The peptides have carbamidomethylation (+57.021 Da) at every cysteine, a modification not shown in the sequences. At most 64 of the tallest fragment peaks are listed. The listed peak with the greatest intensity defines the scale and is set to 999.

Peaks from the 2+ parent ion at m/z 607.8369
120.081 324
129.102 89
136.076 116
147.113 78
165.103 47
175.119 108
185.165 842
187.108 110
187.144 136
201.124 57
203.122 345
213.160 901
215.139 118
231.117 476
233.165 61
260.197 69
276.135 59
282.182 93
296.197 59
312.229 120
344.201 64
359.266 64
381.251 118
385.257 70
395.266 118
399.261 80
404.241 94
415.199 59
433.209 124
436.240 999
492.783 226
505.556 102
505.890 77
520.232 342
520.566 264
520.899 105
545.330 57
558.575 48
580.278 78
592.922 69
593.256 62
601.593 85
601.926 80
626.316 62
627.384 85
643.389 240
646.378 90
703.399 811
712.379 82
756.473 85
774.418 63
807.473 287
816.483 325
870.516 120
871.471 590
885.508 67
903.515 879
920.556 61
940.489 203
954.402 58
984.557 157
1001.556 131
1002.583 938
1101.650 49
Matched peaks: 175.119 (y1); 203.122 (a2); 231.117 (b2); 344.201 (b3); 385.257 (y3); 404.241 (y7-CH4SO++); 436.240 (y7++); 492.783 (y8++); 627.384 (y5); 774.418 (y6); 807.473 (y7-CH4SO); 871.471 (y7); 920.556 (y8-CH4SO); 984.557 (y8)
Proposed sequence: MVLPM(+15.99)ELPIR (prob. 99%)
PTMs: oxidation on M5
Molecular formula: C54H95N13O14S2
Monoisotopic mass: 1213.6563 Da
Matched intensity: 28%
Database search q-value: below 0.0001
Organism: Cricetulus griseus
Measured neutral mass: 1213.659 Da
Probably co-isolated: LVVSLGTADVLK (2+), giving 147.113 (y1); 213.160 (b2); 260.197 (y2); 312.229 (b3); 359.266 (y3); 399.261 (b4); 545.330 (y5); 646.378 (y6); 703.399 (y7); 816.483 (y8); 903.515 (y9); 1002.583 (y10); 1101.650 (y11)

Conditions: Origin (species): Cricetulus griseus. Sample details: strain: CHO-K1GS (non-antibody producing); material: cell pellet; medium: CD FortiCHO with 4 mM L-glutamine; treatment: cycloheximide before harvest; dose: 100 µg/ml for 5 min; time: 96 h (exponential phase). Digest: trypsin. The peptide ions were fragmented by HCD; the mass spectrometer was Orbitrap Eclipse.